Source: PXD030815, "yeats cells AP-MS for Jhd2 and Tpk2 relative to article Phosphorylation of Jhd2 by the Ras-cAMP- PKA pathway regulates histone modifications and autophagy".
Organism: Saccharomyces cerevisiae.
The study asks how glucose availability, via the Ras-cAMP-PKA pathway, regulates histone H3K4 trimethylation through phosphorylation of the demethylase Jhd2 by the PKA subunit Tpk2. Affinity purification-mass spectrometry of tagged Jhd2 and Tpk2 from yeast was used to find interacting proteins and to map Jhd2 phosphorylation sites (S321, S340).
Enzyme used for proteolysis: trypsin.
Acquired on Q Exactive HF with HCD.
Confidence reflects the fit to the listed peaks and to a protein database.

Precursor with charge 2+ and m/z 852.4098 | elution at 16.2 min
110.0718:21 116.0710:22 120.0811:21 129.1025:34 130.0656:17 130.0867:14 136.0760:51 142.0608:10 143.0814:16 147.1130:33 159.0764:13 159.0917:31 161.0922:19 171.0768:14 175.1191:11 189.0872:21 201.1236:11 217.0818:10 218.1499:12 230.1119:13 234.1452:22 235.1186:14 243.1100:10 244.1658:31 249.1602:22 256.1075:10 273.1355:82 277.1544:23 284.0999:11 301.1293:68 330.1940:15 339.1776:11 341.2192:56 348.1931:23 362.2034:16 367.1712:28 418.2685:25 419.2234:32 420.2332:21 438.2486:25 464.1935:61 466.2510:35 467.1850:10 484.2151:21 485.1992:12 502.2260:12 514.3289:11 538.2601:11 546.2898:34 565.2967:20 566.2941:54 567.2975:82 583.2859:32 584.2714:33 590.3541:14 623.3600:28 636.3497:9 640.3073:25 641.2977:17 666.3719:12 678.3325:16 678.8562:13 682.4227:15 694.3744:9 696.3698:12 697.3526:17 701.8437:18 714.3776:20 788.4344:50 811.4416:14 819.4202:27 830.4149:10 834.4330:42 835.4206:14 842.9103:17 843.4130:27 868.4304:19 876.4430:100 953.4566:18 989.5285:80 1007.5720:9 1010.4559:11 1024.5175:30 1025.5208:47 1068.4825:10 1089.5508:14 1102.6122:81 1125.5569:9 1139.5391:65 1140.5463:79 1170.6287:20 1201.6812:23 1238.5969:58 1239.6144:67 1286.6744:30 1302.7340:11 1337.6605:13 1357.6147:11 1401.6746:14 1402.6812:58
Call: AGTHVVADSGDFEAISK - probable
Modifications: none
Elemental formula: C73H114N20O27
Calculated mass: 1702.8162 Da
Matched intensity: 20%
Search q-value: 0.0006
Protein: Transaldolase NQM1 (NQM1, P53228)
Location: 22-38
Stretches of unproven order: A1-T3, S9-D11, F12-E13
Labelled peaks:
y1+ 147.1130
y2+ 234.1452
y4+ 418.2685
y6+ 694.3744
y9+ 953.4566
y10+ 1068.4825
y11+ 1139.5391
y12+ 1238.5969
y13+ 1337.6605
b3+ 230.1119
b4+ 367.1712
b7+ 636.3497
b11+ 1010.4559
b14+ 1357.6147
y1-H2O+ 129.1025
y1-NH3+ 130.0867
a4+ 339.1776
precursor-H2O++ 843.4130
imm. H 110.0718
imm. F 120.0811
y11+ iso1 1140.5463